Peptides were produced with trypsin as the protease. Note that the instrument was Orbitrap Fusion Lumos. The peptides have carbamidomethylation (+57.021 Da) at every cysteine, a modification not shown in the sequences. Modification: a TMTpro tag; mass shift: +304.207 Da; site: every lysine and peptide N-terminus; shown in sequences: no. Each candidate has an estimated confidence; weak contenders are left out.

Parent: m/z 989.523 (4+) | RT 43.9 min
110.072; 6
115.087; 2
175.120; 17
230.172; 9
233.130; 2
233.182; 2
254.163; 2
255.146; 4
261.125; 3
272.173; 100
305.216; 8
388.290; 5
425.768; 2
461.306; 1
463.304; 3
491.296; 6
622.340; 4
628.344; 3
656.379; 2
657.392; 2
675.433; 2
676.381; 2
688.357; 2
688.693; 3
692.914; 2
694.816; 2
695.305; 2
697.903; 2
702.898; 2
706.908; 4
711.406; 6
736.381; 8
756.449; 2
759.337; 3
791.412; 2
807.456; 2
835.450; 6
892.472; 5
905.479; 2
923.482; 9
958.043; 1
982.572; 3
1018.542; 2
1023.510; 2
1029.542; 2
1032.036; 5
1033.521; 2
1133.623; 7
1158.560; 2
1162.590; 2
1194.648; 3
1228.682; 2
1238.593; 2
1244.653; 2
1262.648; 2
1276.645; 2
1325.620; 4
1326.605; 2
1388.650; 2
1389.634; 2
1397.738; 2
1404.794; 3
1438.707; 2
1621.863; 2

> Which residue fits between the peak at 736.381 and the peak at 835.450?
The spacing comes out at 99.069. That corresponds to valine (V), residue mass 99.068.

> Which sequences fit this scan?
#1 WMNVGHEDDELKPYVEPLPDYKDPR (prob. 99%)

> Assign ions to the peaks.
272.173: y2 | 175.120: y1 | 923.482: internal PDYKD | 736.381: b3 | 305.216: cleaved tag | 491.296: b1 | 110.072: Imm-H | 835.450: b4 | 711.406: internal DYK | 892.472: b5 | 1032.036: b12^2 | 255.146: y2-NH3 | 622.340: b2 | 759.337: b10^2 | 1194.648: y7 | 982.572: y5 | 1404.794: y9 | 463.304: a1 | 688.693: b12^3+i | 261.125: internal PY | 694.816: b9^2 | 233.130: internal PY-CO | 702.898: y9^2 | 254.163: y2-H2O | 807.456: a4 | 1029.542: b6 | 1158.560: b7 | 1023.510: b12-NH3^2 | 688.357: b12^3

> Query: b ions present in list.
b1, b2, b3, b4, b5, b6, b7, b9, b10 and b12.

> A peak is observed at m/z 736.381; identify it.
m/z 736.381 is assigned as b3, that is, the first 3 residues (WMN), charge 1+.